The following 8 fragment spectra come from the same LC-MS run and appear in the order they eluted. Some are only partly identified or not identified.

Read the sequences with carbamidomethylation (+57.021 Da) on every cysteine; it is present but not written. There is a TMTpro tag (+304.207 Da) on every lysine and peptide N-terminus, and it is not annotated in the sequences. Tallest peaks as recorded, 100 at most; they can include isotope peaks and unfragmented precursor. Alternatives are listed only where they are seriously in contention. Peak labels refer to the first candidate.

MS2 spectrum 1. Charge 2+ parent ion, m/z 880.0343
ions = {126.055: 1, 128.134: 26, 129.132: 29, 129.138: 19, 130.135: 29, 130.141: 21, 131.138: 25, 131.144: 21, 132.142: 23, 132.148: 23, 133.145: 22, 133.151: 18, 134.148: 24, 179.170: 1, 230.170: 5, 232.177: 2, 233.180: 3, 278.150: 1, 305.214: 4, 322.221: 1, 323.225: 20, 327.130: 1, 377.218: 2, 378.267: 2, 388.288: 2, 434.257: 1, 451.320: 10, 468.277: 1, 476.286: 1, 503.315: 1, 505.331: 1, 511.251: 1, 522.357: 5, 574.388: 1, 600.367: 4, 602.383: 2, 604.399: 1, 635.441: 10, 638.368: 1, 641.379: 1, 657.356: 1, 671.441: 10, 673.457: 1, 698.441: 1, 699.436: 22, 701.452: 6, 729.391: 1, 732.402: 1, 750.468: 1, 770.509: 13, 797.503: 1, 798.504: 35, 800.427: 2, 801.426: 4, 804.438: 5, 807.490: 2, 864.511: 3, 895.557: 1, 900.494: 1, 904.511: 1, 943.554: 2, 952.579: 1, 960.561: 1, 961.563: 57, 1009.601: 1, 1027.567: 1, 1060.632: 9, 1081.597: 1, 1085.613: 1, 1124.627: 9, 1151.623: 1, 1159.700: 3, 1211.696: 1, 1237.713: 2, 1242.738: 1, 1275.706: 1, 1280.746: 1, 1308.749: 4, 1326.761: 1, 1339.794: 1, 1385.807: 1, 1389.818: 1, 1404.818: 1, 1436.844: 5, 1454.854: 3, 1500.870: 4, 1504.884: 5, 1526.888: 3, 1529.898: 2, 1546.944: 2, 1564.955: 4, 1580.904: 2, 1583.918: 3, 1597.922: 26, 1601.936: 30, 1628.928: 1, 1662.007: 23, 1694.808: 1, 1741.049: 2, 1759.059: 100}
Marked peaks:
* 451.320 = y1
* 522.357 = y2
* 635.441 = y3
* 750.468 = y4
* 807.490 = y5
* 864.511 = y6
* 961.563 = y7
* 1060.632 = y8
* 1159.700 = y9
* 600.367 = b3
* 699.436 = b4
* 798.504 = b5
* 895.557 = b6
* 952.579 = b7
* 1009.601 = b8
* 1124.627 = b9
* 1237.713 = b10
* 1308.749 = b11
* 505.331 = y2-NH3
* 943.554 = y7-H2O
* 1242.738 = y10-H2O
* 1339.794 = y11-H2O
* 671.441 = a4
* 770.509 = a5
* 1280.746 = a11
* 1759.059 = precursor
* 327.130 = internal-PGGD
* 511.251 = internal-PGGDLA
* 305.214 = whole tag
* 128.134 = reporter
* 129.132 = reporter
* 129.138 = reporter
* 130.135 = reporter
* 130.141 = reporter
* 131.138 = reporter
* 131.144 = reporter
* 132.142 = reporter
* 132.148 = reporter
* 133.145 = reporter
* 133.151 = reporter
* 134.148 = reporter
Top candidate: PPTVVPGGDLAK, 0.99
PTMs: only the fixed ones

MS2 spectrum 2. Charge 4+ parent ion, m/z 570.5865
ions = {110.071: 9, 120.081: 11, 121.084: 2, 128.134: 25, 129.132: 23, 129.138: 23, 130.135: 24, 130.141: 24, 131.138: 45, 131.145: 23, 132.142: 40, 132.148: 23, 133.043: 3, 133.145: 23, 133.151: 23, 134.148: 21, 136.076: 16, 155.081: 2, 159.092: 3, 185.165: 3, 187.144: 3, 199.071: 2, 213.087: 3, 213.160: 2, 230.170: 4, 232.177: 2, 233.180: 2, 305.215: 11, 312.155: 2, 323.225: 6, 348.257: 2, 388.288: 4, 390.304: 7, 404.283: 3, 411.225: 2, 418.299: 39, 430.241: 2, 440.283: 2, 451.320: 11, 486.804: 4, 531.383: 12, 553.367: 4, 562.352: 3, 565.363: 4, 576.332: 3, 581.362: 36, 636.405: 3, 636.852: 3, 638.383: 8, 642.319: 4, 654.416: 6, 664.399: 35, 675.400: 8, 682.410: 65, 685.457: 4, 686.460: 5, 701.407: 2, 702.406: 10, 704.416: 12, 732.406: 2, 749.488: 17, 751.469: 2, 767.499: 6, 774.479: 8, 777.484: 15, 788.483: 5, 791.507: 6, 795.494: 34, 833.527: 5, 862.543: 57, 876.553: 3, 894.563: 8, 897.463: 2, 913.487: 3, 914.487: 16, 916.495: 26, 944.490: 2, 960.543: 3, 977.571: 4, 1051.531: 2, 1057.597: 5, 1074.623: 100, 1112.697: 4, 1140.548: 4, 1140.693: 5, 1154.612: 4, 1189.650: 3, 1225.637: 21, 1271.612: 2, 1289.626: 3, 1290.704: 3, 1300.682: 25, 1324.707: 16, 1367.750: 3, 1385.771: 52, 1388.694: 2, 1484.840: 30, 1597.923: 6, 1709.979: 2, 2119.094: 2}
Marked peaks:
* 451.320 = y1
* 791.507 = y4
* 862.543 = y5
* 977.571 = y6
* 1074.623 = y7
* 1189.650 = y8
* 636.852 = y9 2+
* 1385.771 = y10
* 1484.840 = y11
* 1597.923 = y12
* 418.299 = b1
* 581.362 = b2
* 682.410 = b3
* 795.494 = b4
* 894.563 = b5
* 774.479 = y4-NH3
* 960.543 = y6-NH3
* 1057.597 = y7-NH3
* 1367.750 = y10-H2O
* 664.399 = b3-H2O
* 777.484 = b4-H2O
* 876.553 = b5-H2O
* 390.304 = a1
* 553.367 = a2
* 654.416 = a3
* 767.499 = a4
* 185.165 = internal-LV-CO
* 199.071 = internal-T(-h2o)D
* 213.087 = internal-DP
* 213.160 = internal-LV
* 312.155 = internal-LT(-h2o)D
* 411.225 = internal-VLT(-h2o)D
* 136.076 = imm(Y)
* 305.215 = whole tag
* 128.134 = reporter
* 129.132 = reporter
* 129.138 = reporter
* 130.135 = reporter
* 130.141 = reporter
* 131.138 = reporter
* 131.145 = reporter
* 132.142 = reporter
* 132.148 = reporter
* 133.145 = reporter
* 133.151 = reporter
* 134.148 = reporter
Top candidate: LYTLVLT(-h2o)DPDAPSRK, 0.75 or LYTLVLTD(-h2o)PDAPSRK, 0.10
Protein: Phosphatidylethanolamine-binding protein 1 (Pebp1, P31044) | Protein's organism: Rattus norvegicus

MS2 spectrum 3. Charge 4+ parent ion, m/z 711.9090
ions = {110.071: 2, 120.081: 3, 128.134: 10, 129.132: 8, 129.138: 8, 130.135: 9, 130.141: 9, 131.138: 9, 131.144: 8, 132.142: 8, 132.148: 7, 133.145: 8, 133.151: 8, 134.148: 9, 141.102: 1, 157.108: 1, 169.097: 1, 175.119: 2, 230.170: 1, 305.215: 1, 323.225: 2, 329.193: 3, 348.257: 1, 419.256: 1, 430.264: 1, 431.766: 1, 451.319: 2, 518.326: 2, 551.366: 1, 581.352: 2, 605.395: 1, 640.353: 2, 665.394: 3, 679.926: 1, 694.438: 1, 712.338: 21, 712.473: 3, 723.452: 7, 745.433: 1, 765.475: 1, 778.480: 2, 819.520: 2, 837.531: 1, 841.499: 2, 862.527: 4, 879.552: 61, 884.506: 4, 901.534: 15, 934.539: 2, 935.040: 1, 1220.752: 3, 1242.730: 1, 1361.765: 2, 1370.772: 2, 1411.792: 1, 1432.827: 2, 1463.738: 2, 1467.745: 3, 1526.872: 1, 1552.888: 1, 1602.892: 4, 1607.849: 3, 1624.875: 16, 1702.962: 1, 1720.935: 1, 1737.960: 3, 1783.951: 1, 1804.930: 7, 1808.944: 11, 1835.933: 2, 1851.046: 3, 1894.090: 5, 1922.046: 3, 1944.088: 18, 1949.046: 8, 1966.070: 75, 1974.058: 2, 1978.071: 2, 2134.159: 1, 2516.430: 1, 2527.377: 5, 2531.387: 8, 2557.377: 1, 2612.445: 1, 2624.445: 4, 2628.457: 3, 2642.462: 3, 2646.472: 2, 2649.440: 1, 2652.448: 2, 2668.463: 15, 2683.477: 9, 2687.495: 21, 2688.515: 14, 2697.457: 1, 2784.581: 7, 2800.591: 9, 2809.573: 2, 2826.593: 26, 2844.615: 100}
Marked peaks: no ion series assigned
Top candidate: not identified

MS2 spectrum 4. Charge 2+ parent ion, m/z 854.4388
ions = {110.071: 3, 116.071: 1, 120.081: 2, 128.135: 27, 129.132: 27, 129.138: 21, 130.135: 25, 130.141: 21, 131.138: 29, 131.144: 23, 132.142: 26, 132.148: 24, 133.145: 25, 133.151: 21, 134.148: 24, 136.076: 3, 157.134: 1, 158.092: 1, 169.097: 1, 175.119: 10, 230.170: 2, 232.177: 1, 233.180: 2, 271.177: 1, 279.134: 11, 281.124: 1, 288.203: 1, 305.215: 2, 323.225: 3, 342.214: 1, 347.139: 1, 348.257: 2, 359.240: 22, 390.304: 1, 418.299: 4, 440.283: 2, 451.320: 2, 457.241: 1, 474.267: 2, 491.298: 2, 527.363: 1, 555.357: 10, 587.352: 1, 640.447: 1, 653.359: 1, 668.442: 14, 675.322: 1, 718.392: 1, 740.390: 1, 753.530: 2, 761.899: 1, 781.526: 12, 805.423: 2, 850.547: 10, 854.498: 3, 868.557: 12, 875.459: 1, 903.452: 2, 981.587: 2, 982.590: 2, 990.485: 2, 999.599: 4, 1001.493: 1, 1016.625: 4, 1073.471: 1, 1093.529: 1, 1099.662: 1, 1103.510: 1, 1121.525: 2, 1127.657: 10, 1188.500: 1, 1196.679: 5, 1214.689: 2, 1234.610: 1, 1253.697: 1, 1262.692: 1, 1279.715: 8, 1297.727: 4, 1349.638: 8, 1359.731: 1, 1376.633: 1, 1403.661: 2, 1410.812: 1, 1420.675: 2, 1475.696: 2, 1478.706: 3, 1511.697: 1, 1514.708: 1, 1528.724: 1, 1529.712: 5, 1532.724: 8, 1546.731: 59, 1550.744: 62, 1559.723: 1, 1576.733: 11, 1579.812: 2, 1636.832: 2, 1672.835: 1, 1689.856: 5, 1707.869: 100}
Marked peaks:
* 175.119 = y1
* 288.203 = y2
* 359.240 = y3
* 474.267 = y4
* 587.352 = y5
* 718.392 = y6
* 805.423 = y7
* 653.359 = b4
* 740.390 = b5
* 903.452 = b6
* 990.485 = b7
* 1121.525 = b8
* 1234.610 = b9
* 1349.638 = b10
* 1420.675 = b11
* 158.092 = y1-NH3
* 271.177 = y2-NH3
* 342.214 = y3-NH3
* 457.241 = y4-NH3
* 1103.510 = b8-H2O
* 348.257 = a1
* 875.459 = a6
* 1093.529 = a8
* 1707.869 = precursor
* 136.076 = imm(Y)
* 305.215 = whole tag
* 128.135 = reporter
* 129.132 = reporter
* 129.138 = reporter
* 130.135 = reporter
* 130.141 = reporter
* 131.138 = reporter
* 131.144 = reporter
* 132.142 = reporter
* 132.148 = reporter
* 133.145 = reporter
* 133.151 = reporter
* 134.148 = reporter
Top candidate: AGGYSYSMLDAIR, 0.90
PTMs: only the fixed ones | Protein: Guanine deaminase (Gda, Q9WTT6) | Protein's organism: Rattus norvegicus

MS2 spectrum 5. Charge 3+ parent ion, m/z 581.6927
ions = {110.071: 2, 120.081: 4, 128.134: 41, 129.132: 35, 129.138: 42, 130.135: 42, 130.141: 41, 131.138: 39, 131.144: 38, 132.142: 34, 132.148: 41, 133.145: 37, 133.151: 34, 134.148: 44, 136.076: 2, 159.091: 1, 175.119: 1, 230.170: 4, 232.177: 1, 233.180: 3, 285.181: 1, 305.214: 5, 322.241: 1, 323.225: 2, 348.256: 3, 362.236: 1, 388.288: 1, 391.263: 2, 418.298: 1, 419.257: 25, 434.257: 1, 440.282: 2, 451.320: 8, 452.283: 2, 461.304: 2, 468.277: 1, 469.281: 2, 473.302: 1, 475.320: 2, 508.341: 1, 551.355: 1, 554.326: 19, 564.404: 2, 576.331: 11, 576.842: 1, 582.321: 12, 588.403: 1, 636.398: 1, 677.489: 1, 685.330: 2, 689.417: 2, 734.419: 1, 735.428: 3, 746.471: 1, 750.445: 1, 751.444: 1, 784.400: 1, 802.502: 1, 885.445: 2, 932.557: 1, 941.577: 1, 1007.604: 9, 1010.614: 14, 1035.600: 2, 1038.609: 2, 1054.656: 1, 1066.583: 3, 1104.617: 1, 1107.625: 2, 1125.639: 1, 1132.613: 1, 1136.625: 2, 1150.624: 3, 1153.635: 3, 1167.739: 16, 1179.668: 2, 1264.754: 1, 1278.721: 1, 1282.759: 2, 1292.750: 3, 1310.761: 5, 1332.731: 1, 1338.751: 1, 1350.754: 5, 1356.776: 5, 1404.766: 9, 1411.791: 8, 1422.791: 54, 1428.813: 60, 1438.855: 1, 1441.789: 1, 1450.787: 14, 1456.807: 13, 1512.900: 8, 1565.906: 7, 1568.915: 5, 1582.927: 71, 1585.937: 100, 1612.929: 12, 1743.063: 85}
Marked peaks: no ion series assigned
Top candidate: no peptide assigned

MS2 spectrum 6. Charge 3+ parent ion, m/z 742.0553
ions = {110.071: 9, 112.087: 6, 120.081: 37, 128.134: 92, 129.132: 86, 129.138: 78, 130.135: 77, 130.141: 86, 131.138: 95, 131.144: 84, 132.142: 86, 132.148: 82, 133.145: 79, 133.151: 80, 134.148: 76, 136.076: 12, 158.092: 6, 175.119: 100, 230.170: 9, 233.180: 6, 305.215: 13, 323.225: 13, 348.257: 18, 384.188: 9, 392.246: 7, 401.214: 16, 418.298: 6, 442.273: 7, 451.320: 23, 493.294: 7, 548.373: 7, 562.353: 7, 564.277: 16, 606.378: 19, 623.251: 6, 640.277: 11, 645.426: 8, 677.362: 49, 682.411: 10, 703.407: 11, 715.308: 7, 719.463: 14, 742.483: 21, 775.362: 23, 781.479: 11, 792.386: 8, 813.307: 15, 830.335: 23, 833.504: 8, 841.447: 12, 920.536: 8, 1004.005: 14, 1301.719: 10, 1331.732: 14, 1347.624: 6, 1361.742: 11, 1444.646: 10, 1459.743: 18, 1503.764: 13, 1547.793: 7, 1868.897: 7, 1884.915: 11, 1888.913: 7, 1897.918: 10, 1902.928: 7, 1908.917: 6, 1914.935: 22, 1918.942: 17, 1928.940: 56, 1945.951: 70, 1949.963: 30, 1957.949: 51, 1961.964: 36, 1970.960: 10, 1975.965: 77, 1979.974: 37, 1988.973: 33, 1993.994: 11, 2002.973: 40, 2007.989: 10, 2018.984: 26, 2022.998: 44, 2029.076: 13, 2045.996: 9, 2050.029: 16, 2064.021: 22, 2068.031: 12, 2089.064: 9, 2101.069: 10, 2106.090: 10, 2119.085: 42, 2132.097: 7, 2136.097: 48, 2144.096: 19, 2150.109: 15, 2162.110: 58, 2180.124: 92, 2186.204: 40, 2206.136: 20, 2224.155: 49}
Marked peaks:
* 175.119 = y1
* 401.214 = y3
* 564.277 = y4
* 677.362 = y5
* 830.335 = y6
* 392.246 = b1
* 493.294 = b2
* 606.378 = b3
* 719.463 = b4
* 833.504 = b5
* 920.536 = b6
* 1547.793 = b11
* 2050.029 = b15
* 158.092 = y1-NH3
* 384.188 = y3-NH3
* 813.307 = y6-NH3
* 2224.155 = precursor
* 112.087 = imm(R-NH3)
* 120.081 = imm(F)
* 136.076 = imm(Y)
* 305.215 = whole tag
* 128.134 = reporter
* 129.132 = reporter
* 129.138 = reporter
* 130.135 = reporter
* 130.141 = reporter
* 131.138 = reporter
* 131.144 = reporter
* 132.142 = reporter
* 132.148 = reporter
* 133.145 = reporter
* 133.151 = reporter
* 134.148 = reporter
Top candidate: STLINSLFLTDLYPER plus a calcium ion in place of two protons (+37.947 Da), site not determined, 0.90

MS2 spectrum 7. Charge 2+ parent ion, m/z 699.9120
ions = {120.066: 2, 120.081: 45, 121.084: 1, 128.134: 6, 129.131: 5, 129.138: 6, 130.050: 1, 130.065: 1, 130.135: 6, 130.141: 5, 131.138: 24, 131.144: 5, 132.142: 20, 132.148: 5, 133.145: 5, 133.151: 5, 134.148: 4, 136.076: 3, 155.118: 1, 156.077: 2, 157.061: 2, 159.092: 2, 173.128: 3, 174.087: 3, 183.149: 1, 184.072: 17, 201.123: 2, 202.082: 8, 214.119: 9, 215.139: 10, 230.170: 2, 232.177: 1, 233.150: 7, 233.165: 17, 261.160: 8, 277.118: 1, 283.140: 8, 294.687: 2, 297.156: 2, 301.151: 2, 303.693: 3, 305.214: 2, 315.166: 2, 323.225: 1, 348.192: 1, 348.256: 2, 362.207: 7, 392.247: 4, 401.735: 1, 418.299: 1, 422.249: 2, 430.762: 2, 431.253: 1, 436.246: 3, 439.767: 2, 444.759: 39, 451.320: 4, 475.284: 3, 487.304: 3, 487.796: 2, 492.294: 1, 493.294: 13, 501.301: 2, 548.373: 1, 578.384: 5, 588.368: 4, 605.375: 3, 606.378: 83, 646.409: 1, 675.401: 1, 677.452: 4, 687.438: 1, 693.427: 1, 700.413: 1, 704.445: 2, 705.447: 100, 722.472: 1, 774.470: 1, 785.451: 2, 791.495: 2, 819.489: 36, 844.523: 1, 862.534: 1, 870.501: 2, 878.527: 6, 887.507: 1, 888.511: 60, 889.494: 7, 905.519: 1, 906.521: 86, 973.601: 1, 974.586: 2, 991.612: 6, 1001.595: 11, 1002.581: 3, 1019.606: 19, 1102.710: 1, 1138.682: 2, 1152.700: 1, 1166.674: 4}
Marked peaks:
* 120.066 = y1
* 233.150 = y2
* 392.247 = b1
* 493.294 = b2
* 606.378 = b3
* 705.447 = b4
* 819.489 = b5
* 906.521 = b6
* 1019.606 = b7
* 1166.674 = b8
* 215.139 = y2-H2O
* 362.207 = y3-H2O
* 475.284 = b2-H2O
* 588.368 = b3-H2O
* 687.438 = b4-H2O
* 888.511 = b6-H2O
* 889.494 = b6-NH3
* 1001.595 = b7-H2O
* 1002.581 = b7-NH3
* 578.384 = a3
* 677.452 = a4
* 791.495 = a5
* 878.527 = a6
* 991.612 = a7
* 1138.682 = a8
* 173.128 = internal-SL-CO
* 174.087 = internal-NS-CO
* 184.072 = internal-NS-H2O
* 201.123 = internal-SL
* 202.082 = internal-NS
* 214.119 = internal-VN
* 233.165 = internal-LF-CO
* 261.160 = internal-LF
* 283.140 = internal-VNS-H2O
* 297.156 = internal-NSL-H2O
* 301.151 = internal-VNS
* 315.166 = internal-NSL
* 348.192 = internal-SLF
* 120.081 = imm(F)
* 305.214 = whole tag
* 128.134 = reporter
* 129.131 = reporter
* 129.138 = reporter
* 130.135 = reporter
* 130.141 = reporter
* 131.138 = reporter
* 131.144 = reporter
* 132.142 = reporter
* 132.148 = reporter
* 133.145 = reporter
* 133.151 = reporter
* 134.148 = reporter
* 121.084 = imm(F) isotope
Top candidate: STLVNSLFLT, 0.99
PTMs: only the fixed ones | Protein: Septin-4 (Septin4, A0A096MJN4) | Protein's organism: Rattus norvegicus

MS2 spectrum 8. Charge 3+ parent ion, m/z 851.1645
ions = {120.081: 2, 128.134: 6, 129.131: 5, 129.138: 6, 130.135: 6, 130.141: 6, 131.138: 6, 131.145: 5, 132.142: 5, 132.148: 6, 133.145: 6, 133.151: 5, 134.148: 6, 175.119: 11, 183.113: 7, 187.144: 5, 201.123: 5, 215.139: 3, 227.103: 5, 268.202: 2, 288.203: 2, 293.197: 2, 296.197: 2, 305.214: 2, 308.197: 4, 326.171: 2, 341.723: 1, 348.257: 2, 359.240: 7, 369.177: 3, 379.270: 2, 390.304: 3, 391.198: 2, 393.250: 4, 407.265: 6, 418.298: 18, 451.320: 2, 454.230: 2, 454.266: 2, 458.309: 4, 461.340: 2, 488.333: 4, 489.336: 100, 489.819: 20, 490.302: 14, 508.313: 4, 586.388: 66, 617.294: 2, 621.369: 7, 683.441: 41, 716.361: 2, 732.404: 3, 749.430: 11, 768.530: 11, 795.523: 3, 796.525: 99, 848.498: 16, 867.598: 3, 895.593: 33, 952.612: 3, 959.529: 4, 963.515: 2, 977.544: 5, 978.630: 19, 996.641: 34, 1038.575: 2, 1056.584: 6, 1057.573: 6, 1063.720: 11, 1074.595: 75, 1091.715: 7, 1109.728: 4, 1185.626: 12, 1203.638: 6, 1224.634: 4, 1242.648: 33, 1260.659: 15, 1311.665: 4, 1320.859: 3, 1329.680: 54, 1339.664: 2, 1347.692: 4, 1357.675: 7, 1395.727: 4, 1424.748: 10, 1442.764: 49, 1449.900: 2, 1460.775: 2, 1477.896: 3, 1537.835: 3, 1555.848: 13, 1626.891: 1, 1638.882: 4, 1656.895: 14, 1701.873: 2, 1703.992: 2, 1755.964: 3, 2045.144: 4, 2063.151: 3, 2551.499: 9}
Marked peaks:
* 175.119 = y1
* 288.203 = y2
* 359.240 = y3
* 458.309 = y4
* 621.369 = y5
* 749.430 = y6
* 848.498 = y7
* 977.544 = y8
* 1074.595 = y9
* 1203.638 = y10
* 1260.659 = y11
* 1329.680 = y12
* 1442.764 = y13
* 1555.848 = y14
* 1656.895 = y15
* 1755.964 = y16
* 2063.151 = y19
* 418.298 = b1
* 489.336 = b2
* 586.388 = b3
* 683.441 = b4
* 796.525 = b5
* 895.593 = b6
* 996.641 = b7
* 1109.728 = b8
* 1477.896 = b12
* 1703.992 = b14
* 732.404 = y6-NH3
* 959.529 = y8-H2O
* 1056.584 = y9-H2O
* 1057.573 = y9-NH3
* 1185.626 = y10-H2O
* 1242.648 = y11-H2O
* 1311.665 = y12-H2O
* 1424.748 = y13-H2O
* 1537.835 = y14-H2O
* 1638.882 = y15-H2O
* 2045.144 = y19-H2O
* 978.630 = b7-H2O
* 1091.715 = b8-H2O
* 390.304 = a1
* 461.340 = a2
* 768.530 = a5
* 867.598 = a6
* 1449.900 = a12
* 183.113 = internal-LS(-h2o)
* 187.144 = internal-TL-CO
* 201.123 = internal-VT
* 215.139 = internal-TL
* 227.103 = internal-EP
* 296.197 = internal-LLS(-h2o)
* 308.197 = internal-PPL
* 326.171 = internal-PEV
* 369.177 = internal-LS(-h2o)GE
* 391.198 = internal-VQY
* 407.265 = internal-PPLV
* 454.230 = internal-PEVQ
* 508.313 = internal-PPLVT
* 617.294 = internal-PEVQY
* 716.361 = internal-PEVQYV
* 305.214 = whole tag
* 128.134 = reporter
* 129.131 = reporter
* 129.138 = reporter
* 130.135 = reporter
* 130.141 = reporter
* 131.138 = reporter
* 131.145 = reporter
* 132.142 = reporter
* 132.148 = reporter
* 133.145 = reporter
* 133.151 = reporter
* 134.148 = reporter
Top candidate: LAPPLVTLLS(-h2o)GEPEVQYVALR, 0.85
PTMs: dehydration on S10 | Protein: AP-2 complex subunit beta (Ap2b1, P62944) | Protein's organism: Rattus norvegicus

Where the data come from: Sample species: Rattus norvegicus. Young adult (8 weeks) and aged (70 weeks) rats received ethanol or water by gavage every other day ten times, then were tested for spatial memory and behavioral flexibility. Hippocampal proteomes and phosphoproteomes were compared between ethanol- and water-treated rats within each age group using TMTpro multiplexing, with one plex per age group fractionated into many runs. The sample: material: hippocampus; time: aged (70 weeks old at start); tmt mix: ethanol gavage and water gavage rats; fraction: 5. Peptides were generated by digestion with trypsin. Data acquired on Q Exactive HF.